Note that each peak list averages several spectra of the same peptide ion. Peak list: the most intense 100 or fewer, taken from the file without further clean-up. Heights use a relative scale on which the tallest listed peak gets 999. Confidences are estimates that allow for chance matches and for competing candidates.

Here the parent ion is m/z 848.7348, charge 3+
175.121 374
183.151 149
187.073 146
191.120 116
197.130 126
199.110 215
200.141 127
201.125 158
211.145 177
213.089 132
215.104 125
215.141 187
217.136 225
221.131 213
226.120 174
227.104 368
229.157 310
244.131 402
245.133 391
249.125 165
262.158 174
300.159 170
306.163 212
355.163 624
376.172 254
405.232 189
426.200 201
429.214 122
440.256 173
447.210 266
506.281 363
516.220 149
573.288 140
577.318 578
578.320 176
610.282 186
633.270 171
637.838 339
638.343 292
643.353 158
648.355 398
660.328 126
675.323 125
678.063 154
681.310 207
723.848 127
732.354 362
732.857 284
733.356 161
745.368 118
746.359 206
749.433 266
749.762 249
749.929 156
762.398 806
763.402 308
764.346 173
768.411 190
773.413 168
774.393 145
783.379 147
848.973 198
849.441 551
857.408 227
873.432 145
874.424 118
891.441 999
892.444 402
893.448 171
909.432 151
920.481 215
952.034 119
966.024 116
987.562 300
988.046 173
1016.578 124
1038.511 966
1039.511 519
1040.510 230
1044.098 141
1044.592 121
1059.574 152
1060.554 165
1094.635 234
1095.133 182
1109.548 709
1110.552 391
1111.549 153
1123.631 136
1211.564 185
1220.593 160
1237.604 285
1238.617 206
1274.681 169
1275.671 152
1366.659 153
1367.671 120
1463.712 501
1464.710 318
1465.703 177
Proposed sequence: ADLPFMAYATPEQAFENAATVMR
Confidence: confident, 99%
PTMs: none
Molecular formula: C113H170N28O35S2
Monoisotopic mass: 2543.1825 Da
Cleavages seen: 18 of 22
Protein's organism: Escherichia coli
Fragment annotation:
175.121 → y1
183.151 → internal LP-CO
187.073 → b2
199.110 → internal TP
201.125 → internal TV
211.145 → internal LP
217.136 → internal PF-CO
226.120 → internal AAT-H2O
227.104 → internal PE
244.131 → internal AAT
245.133 → internal PF
300.159 → b3
306.163 → y2
355.163 → internal PEQ
376.172 → internal PFM
405.232 → y3
426.200 → internal PEQA
447.210 → internal PFMA
506.281 → y4
577.318 → y5
578.320 → y5 M+1
610.282 → internal PFMAY
648.355 → y6
675.323 → b6
681.310 → internal PFMAYA
723.848 → y13-NH3++
732.354 → y13++
732.857 → y13++ M+1
733.356 → y13++ M+2
745.368 → y7-NH3
746.359 → b7
762.398 → y7
763.402 → y7 M+1
873.432 → y8-H2O
874.424 → y8-NH3
891.441 → y8
892.444 → y8 M+1
893.448 → y8 M+2
909.432 → b8
1038.511 → y9
1039.511 → y9 M+1
1040.510 → y9 M+2
1109.548 → y10
1110.552 → y10 M+1
1111.549 → y10 M+2
1220.593 → y11-NH3
1237.604 → y11
1238.617 → y11 M+1
1366.659 → y12
1367.671 → y12 M+1
1463.712 → y13
1464.710 → y13 M+1
1465.703 → y13 M+2

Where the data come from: The sample is from Escherichia coli. These are HCD spectra.